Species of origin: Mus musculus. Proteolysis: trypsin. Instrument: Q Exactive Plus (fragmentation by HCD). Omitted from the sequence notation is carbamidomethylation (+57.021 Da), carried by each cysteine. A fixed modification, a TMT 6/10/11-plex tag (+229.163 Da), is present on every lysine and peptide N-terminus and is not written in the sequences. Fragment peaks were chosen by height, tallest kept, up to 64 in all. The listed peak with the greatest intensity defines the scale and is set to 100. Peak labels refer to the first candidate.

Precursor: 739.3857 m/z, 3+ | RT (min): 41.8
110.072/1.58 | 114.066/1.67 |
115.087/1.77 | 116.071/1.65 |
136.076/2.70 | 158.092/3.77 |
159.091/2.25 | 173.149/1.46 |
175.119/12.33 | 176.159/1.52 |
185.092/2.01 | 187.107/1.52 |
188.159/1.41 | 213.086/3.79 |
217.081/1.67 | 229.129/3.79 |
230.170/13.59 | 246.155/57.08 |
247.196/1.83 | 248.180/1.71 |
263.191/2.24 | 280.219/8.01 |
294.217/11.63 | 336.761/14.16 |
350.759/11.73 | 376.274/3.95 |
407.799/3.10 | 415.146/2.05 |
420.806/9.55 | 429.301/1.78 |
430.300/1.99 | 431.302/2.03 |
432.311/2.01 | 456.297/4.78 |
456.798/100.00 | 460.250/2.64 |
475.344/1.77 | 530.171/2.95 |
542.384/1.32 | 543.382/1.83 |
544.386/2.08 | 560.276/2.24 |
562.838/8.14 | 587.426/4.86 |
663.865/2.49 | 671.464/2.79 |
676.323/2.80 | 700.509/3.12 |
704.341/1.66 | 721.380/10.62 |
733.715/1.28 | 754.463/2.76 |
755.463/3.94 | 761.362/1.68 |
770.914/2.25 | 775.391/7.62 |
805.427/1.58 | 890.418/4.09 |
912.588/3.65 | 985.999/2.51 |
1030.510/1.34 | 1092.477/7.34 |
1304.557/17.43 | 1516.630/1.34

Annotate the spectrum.
ion	m/z
y1-NH3	158.092
y1	175.119
int PD-CO	185.092
int VS	187.107
int PD	213.086
int SE	217.081
y2-NH3	229.129
cleaved tag	230.170
y2	246.155
b1 2+	294.217
b2 2+	350.759
int DPDS	415.146
b4 2+	456.798
y4	460.250
int PDSDD	530.171
b6 2+	562.838
b1	587.426
b8 2+	663.865
y6	676.323
b2	700.509
b9 2+	721.380
prec-NH3 3+	733.715
b10 2+	770.914
y7	775.391
b11-H2O 2+	805.427
y8	890.418
b4	912.588
b14 2+	985.999
y10	1092.477
y12	1304.557
y14	1516.630

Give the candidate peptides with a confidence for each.
  KIPDPDSDDVSEVDAR (0.99)

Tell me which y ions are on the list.
y1, y2, y4, y6, y7, y8, y10, y12 and y14.